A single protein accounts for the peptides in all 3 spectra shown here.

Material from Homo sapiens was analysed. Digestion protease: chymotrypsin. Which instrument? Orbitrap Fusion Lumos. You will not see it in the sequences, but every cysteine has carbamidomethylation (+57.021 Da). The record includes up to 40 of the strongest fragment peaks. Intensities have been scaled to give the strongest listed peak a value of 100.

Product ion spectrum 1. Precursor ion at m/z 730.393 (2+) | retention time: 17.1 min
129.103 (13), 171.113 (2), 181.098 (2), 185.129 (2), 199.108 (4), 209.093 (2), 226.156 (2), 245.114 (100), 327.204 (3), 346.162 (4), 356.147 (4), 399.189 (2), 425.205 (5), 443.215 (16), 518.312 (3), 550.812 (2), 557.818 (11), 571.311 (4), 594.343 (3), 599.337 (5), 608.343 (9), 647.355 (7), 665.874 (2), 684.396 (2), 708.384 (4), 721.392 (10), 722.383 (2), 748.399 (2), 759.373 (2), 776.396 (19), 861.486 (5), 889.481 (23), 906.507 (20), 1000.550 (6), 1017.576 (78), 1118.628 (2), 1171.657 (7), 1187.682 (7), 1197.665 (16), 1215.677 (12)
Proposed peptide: RVYVEELKPTPE
Match confidence: very high, 99%
Other possibilities: nothing close
Peak labels:
245.114  y(2)
346.162  y(3)
443.215  y(4)
571.311  y(5)
684.396  y(6)
518.312  b(4)
647.355  b(5)
776.396  b(6)
889.481  b(7)
1017.576  b(8)
557.818  b(9) 2+
1215.677  b(10)
608.343  b(10) 2+
425.205  y(4)-H2O
759.373  b(6)-NH3
1000.550  b(8)-NH3
1197.665  b(10)-H2O
599.337  b(10)-H2O 2+
748.399  a(6)
861.486  a(7)
1187.682  a(10)
721.392  prec-H2O 2+
171.113  int(PT-CO)
181.098  int(PT-H2O)
199.108  int(PT)
226.156  int(KP)
327.204  int(KPT)

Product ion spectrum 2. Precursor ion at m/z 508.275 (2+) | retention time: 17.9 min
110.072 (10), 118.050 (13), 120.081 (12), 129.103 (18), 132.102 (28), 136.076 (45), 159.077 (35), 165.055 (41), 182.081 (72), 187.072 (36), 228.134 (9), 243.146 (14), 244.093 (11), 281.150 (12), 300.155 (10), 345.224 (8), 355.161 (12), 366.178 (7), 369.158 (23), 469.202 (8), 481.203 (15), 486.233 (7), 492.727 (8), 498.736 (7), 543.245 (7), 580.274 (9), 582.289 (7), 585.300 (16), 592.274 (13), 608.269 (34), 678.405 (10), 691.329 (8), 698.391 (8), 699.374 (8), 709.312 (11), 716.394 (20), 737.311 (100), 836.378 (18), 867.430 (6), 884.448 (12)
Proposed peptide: DALNENKVL
Match confidence: very high, 98%
Other possibilities: nothing close
Peak labels:
132.102  y(1)
716.394  y(6)
187.072  b(2)
300.155  b(3)
543.245  b(5)
884.448  b(8)
698.391  y(6)-H2O
699.374  y(6)-NH3
867.430  b(8)-NH3
159.077  a(2)
486.233  int(NENK)

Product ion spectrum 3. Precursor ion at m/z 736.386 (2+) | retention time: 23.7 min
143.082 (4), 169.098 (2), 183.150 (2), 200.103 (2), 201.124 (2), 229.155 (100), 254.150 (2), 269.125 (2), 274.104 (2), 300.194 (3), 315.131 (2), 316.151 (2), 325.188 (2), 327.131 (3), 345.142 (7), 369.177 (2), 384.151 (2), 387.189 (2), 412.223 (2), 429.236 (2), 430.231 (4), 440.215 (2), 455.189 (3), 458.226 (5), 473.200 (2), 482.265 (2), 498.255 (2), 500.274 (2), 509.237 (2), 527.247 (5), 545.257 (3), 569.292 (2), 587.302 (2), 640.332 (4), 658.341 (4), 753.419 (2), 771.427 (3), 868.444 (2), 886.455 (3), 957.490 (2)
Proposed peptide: AASDISLLDAQSAPL
Match confidence: very high, 99%
Other possibilities: nothing close
Peak labels:
229.155  y(2)
300.194  y(3)
143.082  b(2)
345.142  b(4)
458.226  b(5)
545.257  b(6)
658.341  b(7)
771.427  b(8)
886.455  b(9)
957.490  b(10)
498.255  y(5)-NH3
569.292  y(6)-NH3
327.131  b(4)-H2O
440.215  b(5)-H2O
527.247  b(6)-H2O
640.332  b(7)-H2O
753.419  b(8)-H2O
868.444  b(9)-H2O
430.231  a(5)
169.098  int(AP)
200.103  int(AQ)
201.124  int(IS)
274.104  int(ASD)
315.131  int(DAQ)
316.151  int(SDI)
387.189  int(ASDI)
429.236  int(DISL)

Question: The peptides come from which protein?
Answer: Beta-lactoglobulin (LGB, P02754, Bos taurus).

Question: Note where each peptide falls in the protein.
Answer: AASDISLLDAQSAPL (41-55), RVYVEELKPTPE (56-67), DALNENKVL (101-109).

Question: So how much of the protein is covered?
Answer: Coverage by residue: 36 of 178 (20%).